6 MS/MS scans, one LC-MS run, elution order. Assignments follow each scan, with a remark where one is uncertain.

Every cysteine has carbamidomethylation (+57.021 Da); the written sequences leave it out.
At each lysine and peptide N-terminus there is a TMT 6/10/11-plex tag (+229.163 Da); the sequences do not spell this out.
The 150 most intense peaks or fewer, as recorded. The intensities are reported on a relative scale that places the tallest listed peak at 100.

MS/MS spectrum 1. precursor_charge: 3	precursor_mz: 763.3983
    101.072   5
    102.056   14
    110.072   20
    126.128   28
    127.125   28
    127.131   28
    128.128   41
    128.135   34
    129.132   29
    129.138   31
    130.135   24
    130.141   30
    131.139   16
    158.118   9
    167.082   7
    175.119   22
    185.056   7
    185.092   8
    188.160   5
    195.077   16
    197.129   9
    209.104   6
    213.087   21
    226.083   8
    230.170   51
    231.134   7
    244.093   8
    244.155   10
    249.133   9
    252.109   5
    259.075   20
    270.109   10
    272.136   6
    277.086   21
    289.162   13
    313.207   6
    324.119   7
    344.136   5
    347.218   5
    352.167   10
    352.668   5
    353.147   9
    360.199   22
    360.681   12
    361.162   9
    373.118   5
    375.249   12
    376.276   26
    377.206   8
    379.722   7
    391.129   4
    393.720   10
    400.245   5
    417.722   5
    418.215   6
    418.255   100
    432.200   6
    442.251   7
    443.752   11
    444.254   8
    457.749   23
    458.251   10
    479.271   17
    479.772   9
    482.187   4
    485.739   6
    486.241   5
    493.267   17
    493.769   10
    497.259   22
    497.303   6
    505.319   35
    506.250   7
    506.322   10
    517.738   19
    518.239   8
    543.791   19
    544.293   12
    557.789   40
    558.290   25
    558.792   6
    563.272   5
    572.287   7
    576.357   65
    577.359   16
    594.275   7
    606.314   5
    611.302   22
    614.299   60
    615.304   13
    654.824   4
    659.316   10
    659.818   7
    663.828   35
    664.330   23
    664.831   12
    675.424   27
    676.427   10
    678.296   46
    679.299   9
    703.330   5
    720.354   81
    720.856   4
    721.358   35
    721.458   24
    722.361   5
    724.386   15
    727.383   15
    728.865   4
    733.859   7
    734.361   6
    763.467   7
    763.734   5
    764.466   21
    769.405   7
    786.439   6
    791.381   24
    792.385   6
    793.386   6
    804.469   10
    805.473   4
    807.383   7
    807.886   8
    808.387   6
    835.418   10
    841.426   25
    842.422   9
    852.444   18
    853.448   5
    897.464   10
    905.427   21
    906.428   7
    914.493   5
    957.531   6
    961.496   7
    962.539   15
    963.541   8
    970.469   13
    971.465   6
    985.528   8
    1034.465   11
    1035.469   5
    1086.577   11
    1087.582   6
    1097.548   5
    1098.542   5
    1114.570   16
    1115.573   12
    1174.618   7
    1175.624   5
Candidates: not identified
Neutral mass: 2287.173 Da

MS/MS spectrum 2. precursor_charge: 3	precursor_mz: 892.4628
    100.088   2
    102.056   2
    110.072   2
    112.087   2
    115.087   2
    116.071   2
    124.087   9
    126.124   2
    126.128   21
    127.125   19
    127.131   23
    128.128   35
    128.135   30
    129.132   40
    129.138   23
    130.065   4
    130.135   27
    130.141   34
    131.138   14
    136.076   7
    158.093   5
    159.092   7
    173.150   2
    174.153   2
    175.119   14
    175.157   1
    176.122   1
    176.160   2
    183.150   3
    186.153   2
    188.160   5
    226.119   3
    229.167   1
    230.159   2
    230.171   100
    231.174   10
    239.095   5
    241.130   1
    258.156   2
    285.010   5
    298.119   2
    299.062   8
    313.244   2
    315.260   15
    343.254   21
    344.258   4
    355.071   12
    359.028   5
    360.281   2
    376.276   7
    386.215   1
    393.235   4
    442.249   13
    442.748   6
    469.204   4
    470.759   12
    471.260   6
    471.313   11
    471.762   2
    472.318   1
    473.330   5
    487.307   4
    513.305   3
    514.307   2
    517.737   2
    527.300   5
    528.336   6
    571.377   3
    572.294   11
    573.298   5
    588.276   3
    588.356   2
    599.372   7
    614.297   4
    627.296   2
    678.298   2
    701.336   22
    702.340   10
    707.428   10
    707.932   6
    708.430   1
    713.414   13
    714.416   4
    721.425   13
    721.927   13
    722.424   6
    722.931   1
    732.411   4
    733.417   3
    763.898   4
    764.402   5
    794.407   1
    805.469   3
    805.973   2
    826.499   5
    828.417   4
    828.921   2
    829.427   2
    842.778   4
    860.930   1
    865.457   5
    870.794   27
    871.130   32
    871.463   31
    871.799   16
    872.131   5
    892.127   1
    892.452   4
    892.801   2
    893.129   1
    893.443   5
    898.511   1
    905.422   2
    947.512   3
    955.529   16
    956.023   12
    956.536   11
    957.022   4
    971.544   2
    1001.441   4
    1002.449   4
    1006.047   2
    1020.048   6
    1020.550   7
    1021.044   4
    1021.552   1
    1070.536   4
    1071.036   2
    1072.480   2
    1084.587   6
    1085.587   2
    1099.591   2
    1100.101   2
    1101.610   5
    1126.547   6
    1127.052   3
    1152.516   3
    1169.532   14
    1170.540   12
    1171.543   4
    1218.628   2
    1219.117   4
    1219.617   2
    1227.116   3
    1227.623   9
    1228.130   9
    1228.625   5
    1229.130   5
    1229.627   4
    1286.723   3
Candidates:
#1 IQGANLEEKPAGGADEWQM[Oxidation]R isolated at M+1: more likely than not, 65%
#2 IQGANLEEKPAGGADEW[Oxidation]QMR isolated at M+1: less likely, 30%
Protein's organism: Mus musculus; Neutral mass: 2674.367 Da (M+1 peak)
Ions assigned (best match): tag ion = 230.171; reporter = 129.132; reporter = 128.128; reporter = 130.141; p-CH4SO+++ M+1 = 871.130; p-CH4SO+++ M+2 = 871.463; reporter = 128.135; p-CH4SO+++ = 870.794; reporter = 130.135; reporter = 127.131; reporter = 129.138; y5-CH4SO+ = 701.336; b1+ = 343.254; reporter = 126.128; reporter = 127.125; p-CH4SO+++ M+3 = 871.799; a1+ = 315.260; reporter = 131.138; y11-CH4SO+ = 1169.532; y1+ = 175.119; b9++ = 721.425; b9++ M+1 = 721.927; b5+ = 713.414; y11-CH4SO+ M+1 = 1170.540; y4-CH4SO+ = 572.294; b2+ = 471.313; tag ion M+1 = 231.174; y5-CH4SO+ M+1 = 702.340; b4+ = 599.372; imm W = 159.092; b16++ M+1 = 1020.550; b8+ = 1084.587; b16++ = 1020.048; b3+ = 528.336; b9++ M+2 = 722.424; y1-NH3+ = 158.093; b6+ = 826.499; y4-CH4SO+ M+1 = 573.298; b16++ M+2 = 1021.044; y11-CH4SO+ M+2 = 1171.543; y9-CH4SO+ = 1001.441; int PAGGAD = 469.204; b5+ M+1 = 714.416; b1+ M+1 = 344.258; y9-CH4SO+ M+1 = 1002.449; int PAG = 226.119; a4+ = 571.377; b11++ = 805.469; b8+ M+1 = 1085.587; y2-CH4SO+ = 258.156; imm R-NH3 = 112.087; b11++ M+1 = 805.973; imm E = 102.056; reporter = 126.124; y10-CH4SO+ = 1072.480; b9++ M+3 = 722.931; y3-CH4SO+ = 386.215; b2+ M+1 = 472.318; p+++ = 892.127; b16++ M+3 = 1021.552; y1+ M+1 = 176.122

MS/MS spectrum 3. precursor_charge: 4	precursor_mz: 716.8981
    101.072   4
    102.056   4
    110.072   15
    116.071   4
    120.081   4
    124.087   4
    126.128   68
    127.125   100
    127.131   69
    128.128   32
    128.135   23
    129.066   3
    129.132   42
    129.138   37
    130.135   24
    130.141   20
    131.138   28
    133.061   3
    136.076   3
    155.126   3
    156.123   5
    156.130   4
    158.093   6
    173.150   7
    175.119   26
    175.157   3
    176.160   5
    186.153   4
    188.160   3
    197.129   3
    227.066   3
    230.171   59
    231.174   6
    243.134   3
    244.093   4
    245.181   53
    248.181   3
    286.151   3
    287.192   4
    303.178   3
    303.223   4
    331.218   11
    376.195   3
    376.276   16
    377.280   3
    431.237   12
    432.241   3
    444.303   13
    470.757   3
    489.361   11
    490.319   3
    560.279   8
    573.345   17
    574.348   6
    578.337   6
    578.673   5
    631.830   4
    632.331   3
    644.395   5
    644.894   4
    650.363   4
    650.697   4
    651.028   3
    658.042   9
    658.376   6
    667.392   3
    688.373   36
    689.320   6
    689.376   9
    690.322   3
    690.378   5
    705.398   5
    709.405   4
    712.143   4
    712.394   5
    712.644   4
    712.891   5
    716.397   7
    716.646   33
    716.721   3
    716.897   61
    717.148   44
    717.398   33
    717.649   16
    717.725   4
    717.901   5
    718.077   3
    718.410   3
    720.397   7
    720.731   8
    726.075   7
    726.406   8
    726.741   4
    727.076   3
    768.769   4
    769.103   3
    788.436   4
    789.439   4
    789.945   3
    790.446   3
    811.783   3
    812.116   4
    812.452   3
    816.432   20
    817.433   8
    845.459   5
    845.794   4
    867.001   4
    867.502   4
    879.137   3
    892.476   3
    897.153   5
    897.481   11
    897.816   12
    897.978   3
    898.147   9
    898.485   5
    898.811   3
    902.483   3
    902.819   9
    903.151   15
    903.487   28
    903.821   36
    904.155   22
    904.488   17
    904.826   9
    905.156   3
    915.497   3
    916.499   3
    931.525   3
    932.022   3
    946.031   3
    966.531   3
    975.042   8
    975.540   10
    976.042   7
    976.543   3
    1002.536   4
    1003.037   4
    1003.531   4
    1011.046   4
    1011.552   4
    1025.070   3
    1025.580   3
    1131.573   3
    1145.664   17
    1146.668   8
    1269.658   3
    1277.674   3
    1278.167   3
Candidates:
#1 TLEDQVSELKSKEEEQQR isolated at M+1: almost certain, 99%
Monoisotopic mass: 2862.5543 Da; Neutral mass: 2863.563 Da (M+1 peak); Order not shown by the fragments: L9-K10, S11-E13
Ions assigned: reporter = 127.125; reporter = 127.131; reporter = 126.128; p++++ M+1 = 716.897; tag ion = 230.171; p++++ M+2 = 717.148; reporter = 129.132; reporter = 129.138; b4+ = 688.373; p++++ = 716.646; p++++ M+3 = 717.398; reporter = 128.128; reporter = 131.138; y1+ = 175.119; reporter = 130.135; reporter = 128.135; reporter = 130.141; b5+ = 816.432; b3+ = 573.345; b2+ = 444.303; y3+ = 431.237; b1+ = 331.218; b6-H2O+ = 897.481; y12++ M+1 = 975.540; b4+ M+1 = 689.376; y14+++ M+1 = 726.406; y4+ = 560.279; b5+ M+1 = 817.433; y12++ = 975.042; y12++ M+2 = 976.042; y14+++ = 726.075; y10+++ = 578.337; y5+ = 689.320; b3+ M+1 = 574.348; tag ion M+1 = 231.174; y1-NH3+ = 158.093; b4+ M+2 = 690.378; y10+++ M+1 = 578.673; b17+++ = 897.153; p-NH3++++ M+2 = 712.891; p-NH3++++ = 712.394; y12+++ = 650.363; y10++ = 867.001; p-NH3++++ M+1 = 712.644; b15+++ M+1 = 812.116; p-H2O++++ = 712.143; y12+++ M+1 = 650.697; y10++ M+1 = 867.502; y8++ = 631.830; b7+ = 1002.536; imm E = 102.056; b7+ M+1 = 1003.531; b14+++ = 768.769; a5+ = 788.436; a5+ M+1 = 789.439; imm Q = 101.072; y14+++ M+2 = 726.741; a1+ = 303.223; y8++ M+1 = 632.331; a5+ M+2 = 790.446; b6+ = 915.497; y5+ M+1 = 690.322; b8+ = 1131.573; y2-NH3+ = 286.151; b14+++ M+1 = 769.103; y11++ = 931.525; y12+++ M+2 = 651.028; y2+ = 303.178; b15+++ M+2 = 812.452; y14+++ M+3 = 727.076; b15+++ = 811.783; y11++ M+1 = 932.022; y12-NH3++ = 966.531; b6+ M+1 = 916.499; y3+ M+1 = 432.241; y12++ M+3 = 976.543

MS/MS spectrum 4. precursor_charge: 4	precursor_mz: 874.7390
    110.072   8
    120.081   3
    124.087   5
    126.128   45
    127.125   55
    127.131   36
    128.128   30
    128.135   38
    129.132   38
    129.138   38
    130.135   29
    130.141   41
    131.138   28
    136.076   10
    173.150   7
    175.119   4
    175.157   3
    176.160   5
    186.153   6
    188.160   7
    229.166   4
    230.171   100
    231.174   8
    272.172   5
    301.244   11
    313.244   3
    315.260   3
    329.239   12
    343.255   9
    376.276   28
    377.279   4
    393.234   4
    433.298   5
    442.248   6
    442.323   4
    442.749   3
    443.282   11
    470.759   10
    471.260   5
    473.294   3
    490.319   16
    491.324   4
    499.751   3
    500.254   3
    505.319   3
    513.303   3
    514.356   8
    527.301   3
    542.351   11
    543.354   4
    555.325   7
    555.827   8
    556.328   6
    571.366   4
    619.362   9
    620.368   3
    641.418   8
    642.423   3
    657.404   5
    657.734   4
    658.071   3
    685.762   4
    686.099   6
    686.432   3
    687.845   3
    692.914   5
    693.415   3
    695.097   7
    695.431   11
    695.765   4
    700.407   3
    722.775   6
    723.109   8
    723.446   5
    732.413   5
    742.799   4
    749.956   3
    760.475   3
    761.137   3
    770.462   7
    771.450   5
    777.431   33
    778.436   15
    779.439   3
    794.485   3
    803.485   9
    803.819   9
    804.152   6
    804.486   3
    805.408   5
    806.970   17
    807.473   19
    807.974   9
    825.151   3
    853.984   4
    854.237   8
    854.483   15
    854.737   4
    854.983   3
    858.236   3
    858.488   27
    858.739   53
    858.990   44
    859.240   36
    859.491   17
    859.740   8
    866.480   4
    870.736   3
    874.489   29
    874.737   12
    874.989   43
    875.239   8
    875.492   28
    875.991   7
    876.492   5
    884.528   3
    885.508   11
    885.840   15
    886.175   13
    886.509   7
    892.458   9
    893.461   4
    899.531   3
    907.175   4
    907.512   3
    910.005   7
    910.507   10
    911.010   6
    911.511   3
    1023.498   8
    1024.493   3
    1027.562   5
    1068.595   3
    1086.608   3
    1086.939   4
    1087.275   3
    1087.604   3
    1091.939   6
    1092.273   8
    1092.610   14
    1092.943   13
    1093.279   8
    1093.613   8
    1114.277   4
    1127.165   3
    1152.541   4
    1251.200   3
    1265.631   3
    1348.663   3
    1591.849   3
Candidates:
#1 VNVVEQEKIDKLM[Oxidation]IEMDGTENK isolated at M+1: almost certain, 99%
Monoisotopic mass: 3493.9183 Da; Neutral mass: 3494.927 Da (M+1 peak); Order not shown by the fragments: I9-D10, G18-T19
Ions assigned: tag ion = 230.171; reporter = 127.125; p-CH4SO++++ M+1 = 858.739; reporter = 126.128; p-CH4SO++++ M+2 = 858.990; p++++ M+2 = 874.989; reporter = 130.141; reporter = 128.135; reporter = 129.138; reporter = 129.132; reporter = 127.131; p-CH4SO++++ M+3 = 859.240; y5+ = 777.431; reporter = 128.128; p++++ = 874.489; reporter = 130.135; y1+ = 376.276; reporter = 131.138; p-CH4SO++++ = 858.488; b10++ M+1 = 807.473; b10++ = 806.970; y2+ = 490.319; y5+ M+1 = 778.436; b1+ = 329.239; p++++ M+1 = 874.737; a1+ = 301.244; b2+ = 443.282; b3+ = 542.351; b12+++ M+1 = 695.431; y3+ = 619.362; b10++ M+2 = 807.974; y6+ = 892.458; tag ion M+1 = 231.174; a3+ = 514.356; p++++ M+3 = 875.239; b4+ = 641.418; y7+ = 1023.498; b5+ = 770.462; b12+++ = 695.097; b8++ = 692.914; b11+++ = 657.404; b7+ = 1027.562; y6+ M+1 = 893.461; b12+++ M+2 = 695.765; y1+ M+1 = 377.279; b11+++ M+1 = 657.734; y8+ = 1152.541; y2+ M+1 = 491.324; y16+++ = 866.480; b3+ M+1 = 543.354; y10-CH4SO+ = 1348.663; y9+ = 1265.631; y7+ M+1 = 1024.493; b11+++ M+2 = 658.071; y5+ M+2 = 779.439; y2-NH3+ = 473.294; b8++ M+1 = 693.415; y3+ M+1 = 620.368; b4+ M+1 = 642.423

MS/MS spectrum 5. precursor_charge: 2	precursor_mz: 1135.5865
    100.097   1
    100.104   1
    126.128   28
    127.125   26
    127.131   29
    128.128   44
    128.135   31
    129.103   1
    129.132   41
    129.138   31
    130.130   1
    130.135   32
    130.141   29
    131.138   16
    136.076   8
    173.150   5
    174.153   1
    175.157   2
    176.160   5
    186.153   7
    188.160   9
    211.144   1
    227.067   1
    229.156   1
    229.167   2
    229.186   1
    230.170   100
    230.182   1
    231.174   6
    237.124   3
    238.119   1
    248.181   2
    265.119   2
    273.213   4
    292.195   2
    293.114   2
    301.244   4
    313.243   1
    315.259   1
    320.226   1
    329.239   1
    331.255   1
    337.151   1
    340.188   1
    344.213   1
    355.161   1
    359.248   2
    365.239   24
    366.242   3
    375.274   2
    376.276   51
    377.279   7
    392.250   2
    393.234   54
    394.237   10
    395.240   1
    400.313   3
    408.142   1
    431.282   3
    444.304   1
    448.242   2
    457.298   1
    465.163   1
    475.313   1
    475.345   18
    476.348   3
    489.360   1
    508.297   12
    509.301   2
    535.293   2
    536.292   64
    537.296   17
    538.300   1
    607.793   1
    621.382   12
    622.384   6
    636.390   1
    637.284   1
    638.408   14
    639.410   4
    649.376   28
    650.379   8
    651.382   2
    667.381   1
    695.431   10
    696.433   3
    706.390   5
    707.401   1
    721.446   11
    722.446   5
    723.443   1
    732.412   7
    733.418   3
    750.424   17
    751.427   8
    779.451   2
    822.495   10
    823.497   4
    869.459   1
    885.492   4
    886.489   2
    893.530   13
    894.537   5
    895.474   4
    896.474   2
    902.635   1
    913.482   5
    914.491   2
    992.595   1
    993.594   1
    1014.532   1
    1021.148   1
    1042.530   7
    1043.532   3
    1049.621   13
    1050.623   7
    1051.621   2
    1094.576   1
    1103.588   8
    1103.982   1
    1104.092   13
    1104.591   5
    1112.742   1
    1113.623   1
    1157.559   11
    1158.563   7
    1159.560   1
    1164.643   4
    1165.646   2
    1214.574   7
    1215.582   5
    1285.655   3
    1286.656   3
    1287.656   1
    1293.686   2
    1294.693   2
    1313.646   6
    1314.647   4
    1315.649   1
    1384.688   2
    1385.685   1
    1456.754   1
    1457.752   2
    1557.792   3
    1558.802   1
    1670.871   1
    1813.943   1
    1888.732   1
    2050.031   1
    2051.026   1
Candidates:
#1 YE[Methyl]ITYEDGVATM[Oxidation]YVK: highly likely, 90%
Monoisotopic mass: 2269.1594 Da; Precursor error: -0.4 ppm; Protein's organism: Mus musculus; Neutral mass: 2269.158 Da; Order not shown by the fragments: T11-M12
Ions assigned: tag ion = 230.170; b2+ = 536.292; b1+ = 393.234; y1+ = 376.276; reporter = 128.128; reporter = 129.132; reporter = 130.135; reporter = 129.138; reporter = 128.135; reporter = 127.131; reporter = 130.141; b3+ = 649.376; reporter = 126.128; reporter = 127.125; a1+ = 365.239; y2+ = 475.345; b4+ = 750.424; b2+ M+1 = 537.296; reporter = 131.138; y3+ = 638.408; p-CH4SO++ M+1 = 1104.092; y8-CH4SO+ = 1049.621; y6-CH4SO+ = 893.530; a3+ = 621.382; a2+ = 508.297; b7+ = 1157.559; y4-CH4SO+ = 721.446; b1+ M+1 = 394.237; y5-CH4SO+ = 822.495; imm Y = 136.076; b3+ M+1 = 650.379; b4+ M+1 = 751.427; p-CH4SO++ = 1103.588; b8+ = 1214.574; b4-H2O+ = 732.412; b7+ M+1 = 1158.563; b6+ = 1042.530; y8-CH4SO+ M+1 = 1050.623; y1+ M+1 = 377.279; tag ion M+1 = 231.174; b9+ = 1313.646; a3+ M+1 = 622.384; b5+ = 913.482; b8+ M+1 = 1215.582; y6-CH4SO+ M+1 = 894.537; y4-CH4SO+ M+1 = 722.446; p-CH4SO++ M+2 = 1104.591; y3+ M+1 = 639.410; b5-H2O+ = 895.474; a5+ = 885.492; b9+ M+1 = 1314.647; y9-CH4SO+ = 1164.643; y5-CH4SO+ M+1 = 823.497; y12-CH4SO+ = 1557.792; a1+ M+1 = 366.242; y2+ M+1 = 476.348; b6+ M+1 = 1043.532; a9+ M+1 = 1286.656; a9+ = 1285.655; b4-H2O+ M+1 = 733.418; int TY-CO = 237.124; int YE = 293.114; int TY = 265.119; a2+ M+1 = 509.301; b5-H2O+ M+1 = 896.474; b5+ M+1 = 914.491; b3+ M+2 = 651.382; y10-CH4SO+ M+1 = 1294.693; y8-CH4SO+ M+2 = 1051.621; a5+ M+1 = 886.489; b10+ = 1384.688; y10-CH4SO+ = 1293.686; y9-CH4SO+ M+1 = 1165.646; y1-NH3+ = 359.248; y8+ = 1113.623; int YED = 408.142; int YEDG = 465.163; y12-CH4SO+ M+1 = 1558.802; reporter = 130.130; b7+ M+2 = 1159.560; y5-NH3+ = 869.459; b10+ M+1 = 1385.685; y7-CH4SO+ = 992.595; y11-CH4SO+ = 1456.754; y7-CH4SO+ M+1 = 993.594; a6+ = 1014.532; b9+ M+2 = 1315.649; a9+ M+2 = 1287.656; b2+ M+2 = 538.300; b1+ M+2 = 395.240; y14-CH4SO+ = 1813.943

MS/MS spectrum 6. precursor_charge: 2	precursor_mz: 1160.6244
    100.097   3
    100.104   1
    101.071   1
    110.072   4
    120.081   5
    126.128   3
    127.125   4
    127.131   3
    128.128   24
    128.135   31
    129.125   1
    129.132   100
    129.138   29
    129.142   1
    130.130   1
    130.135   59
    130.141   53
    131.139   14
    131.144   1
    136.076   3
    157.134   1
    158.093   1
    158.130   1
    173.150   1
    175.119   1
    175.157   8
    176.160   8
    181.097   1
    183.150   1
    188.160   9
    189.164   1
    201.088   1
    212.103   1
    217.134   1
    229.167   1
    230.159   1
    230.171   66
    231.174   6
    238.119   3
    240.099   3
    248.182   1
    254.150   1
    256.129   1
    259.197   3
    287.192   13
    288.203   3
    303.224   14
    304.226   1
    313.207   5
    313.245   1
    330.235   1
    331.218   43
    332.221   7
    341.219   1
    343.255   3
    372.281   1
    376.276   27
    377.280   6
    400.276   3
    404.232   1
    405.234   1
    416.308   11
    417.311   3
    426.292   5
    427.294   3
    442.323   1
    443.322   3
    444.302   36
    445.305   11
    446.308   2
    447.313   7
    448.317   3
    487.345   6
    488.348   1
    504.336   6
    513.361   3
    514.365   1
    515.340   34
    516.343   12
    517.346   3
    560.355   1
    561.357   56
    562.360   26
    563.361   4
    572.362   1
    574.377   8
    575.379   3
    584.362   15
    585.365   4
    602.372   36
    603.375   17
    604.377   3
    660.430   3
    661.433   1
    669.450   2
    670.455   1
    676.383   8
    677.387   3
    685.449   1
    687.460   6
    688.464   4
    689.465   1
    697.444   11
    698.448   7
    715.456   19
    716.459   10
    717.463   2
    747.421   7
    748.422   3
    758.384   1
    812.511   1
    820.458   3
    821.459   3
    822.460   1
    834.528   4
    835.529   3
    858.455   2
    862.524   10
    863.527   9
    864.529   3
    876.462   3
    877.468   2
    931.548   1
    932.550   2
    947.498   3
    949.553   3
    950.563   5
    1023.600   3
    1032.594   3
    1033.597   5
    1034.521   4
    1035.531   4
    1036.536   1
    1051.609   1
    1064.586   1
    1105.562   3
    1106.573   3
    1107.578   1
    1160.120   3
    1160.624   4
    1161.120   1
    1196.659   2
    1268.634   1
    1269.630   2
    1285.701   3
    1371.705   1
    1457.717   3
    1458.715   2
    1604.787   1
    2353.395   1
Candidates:
#1 TLASLFSTYASAEADGGAK isolated at M+2: almost certain, 99%
Monoisotopic mass: 2317.2207 Da; Protein's organism: Mus musculus; Neutral mass: 2319.234 Da (M+2 peak); Order not shown by the fragments: A10-S11
Ions assigned: reporter = 129.132; tag ion = 230.171; reporter = 130.135; y4+ = 561.357; reporter = 130.141; b1+ = 331.218; b4+ = 602.372; b2+ = 444.302; b3+ = 515.340; reporter = 128.135; reporter = 129.138; y1+ = 376.276; y4+ M+1 = 562.360; reporter = 128.128; b5+ = 715.456; b4+ M+1 = 603.375; b4-H2O+ = 584.362; a1+ = 303.224; reporter = 131.139; b3+ M+1 = 516.343; b2+ M+1 = 445.305; b5-H2O+ = 697.444; a2+ = 416.308; b5+ M+1 = 716.459; b6+ = 862.524; b6+ M+1 = 863.527; a4+ = 574.377; y5+ = 676.383; y6+ = 747.421; b5-H2O+ M+1 = 698.448; b1+ M+1 = 332.221; y2+ = 447.313; a5+ = 687.460; a3+ = 487.345; y3+ = 504.336; tag ion M+1 = 231.174; y1+ M+1 = 377.280; b2-H2O+ = 426.292; b7+ M+1 = 950.563; b8-H2O+ M+1 = 1033.597; imm F = 120.081; y4+ M+2 = 563.361; reporter = 127.125; b4-H2O+ M+1 = 585.365; a5+ M+1 = 688.464; a6+ = 834.528; y10+ = 1105.562; b7+ = 949.553; y6+ M+1 = 748.422; y7+ = 876.462; a4+ M+1 = 575.379; reporter = 126.128; reporter = 127.131; b4+ M+2 = 604.377; y5+ M+1 = 677.387; b6+ M+2 = 864.529; b8-H2O+ = 1032.594; y8+ = 947.498; b3+ M+2 = 517.346; y2+ M+1 = 448.317; a6+ M+1 = 835.529; b2-H2O+ M+1 = 427.294; imm Y = 136.076; a2+ M+1 = 417.311; y10+ M+1 = 1106.573; y11+ M+1 = 1269.630; y7-H2O+ = 858.455; b5+ M+2 = 717.463; y7+ M+1 = 877.468; b7-H2O+ M+1 = 932.550; b2+ M+2 = 446.308; a5+ M+2 = 689.465; reporter = 131.144; b7-H2O+ = 931.548; a3+ M+1 = 488.348; a1+ M+1 = 304.226; y11+ = 1268.634; reporter = 130.130; reporter = 129.142; y10+ M+2 = 1107.578; int AE = 201.088; reporter = 129.125

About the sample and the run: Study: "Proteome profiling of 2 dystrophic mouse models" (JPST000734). Material from Mus musculus was analysed. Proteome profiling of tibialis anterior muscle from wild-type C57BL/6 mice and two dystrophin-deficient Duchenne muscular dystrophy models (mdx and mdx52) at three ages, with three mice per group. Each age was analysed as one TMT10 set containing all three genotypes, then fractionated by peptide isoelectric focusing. Sample details: strain: C57BL/6 background; material: tibialis anterior muscle; health: mixed: healthy and Duchenne muscular dystrophy models; multiplexed genotypes: wild type, mdx, mdx52 (3 mice each); fraction: IEF fraction 43. For digestion, trypsin was used. MS instrument: Q Exactive | fragmentation: HCD.